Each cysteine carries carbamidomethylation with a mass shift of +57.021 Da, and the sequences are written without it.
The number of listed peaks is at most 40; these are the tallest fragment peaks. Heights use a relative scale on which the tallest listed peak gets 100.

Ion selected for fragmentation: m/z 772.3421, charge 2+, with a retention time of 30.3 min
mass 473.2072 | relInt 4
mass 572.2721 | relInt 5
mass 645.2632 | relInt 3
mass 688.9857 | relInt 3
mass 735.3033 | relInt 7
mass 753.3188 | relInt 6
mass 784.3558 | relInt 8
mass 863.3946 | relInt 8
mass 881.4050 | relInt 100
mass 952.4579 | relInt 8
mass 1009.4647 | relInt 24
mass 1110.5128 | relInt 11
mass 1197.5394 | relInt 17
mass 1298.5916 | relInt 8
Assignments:
572.27: y(4)
784.36: y(6) +PD
881.41: y(7) +P
1009.46: y(9) +GA
1110.51: y(10) +T
1197.54: y(11) +S
1298.59: y(12) +T
863.39: y(7)-H2O
645.26: b(7)-H2O
473.21: internal PPDY
735.30: internal PPDYFD
Sequences that fit:
1. MNTSTGAPPDYFDK [0.99]
Calculated monoisotopic mass: 1542.6661 Da
Backbone bonds with an ion: 7 of 13
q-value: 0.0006
Residues the ladder does not order: M1-N2, G6-A7, P9-D10, Y11-K14

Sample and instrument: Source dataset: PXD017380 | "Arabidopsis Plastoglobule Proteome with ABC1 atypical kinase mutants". Sample origin: Arabidopsis thaliana. Digest: trypsin. Recorded on Q Exactive.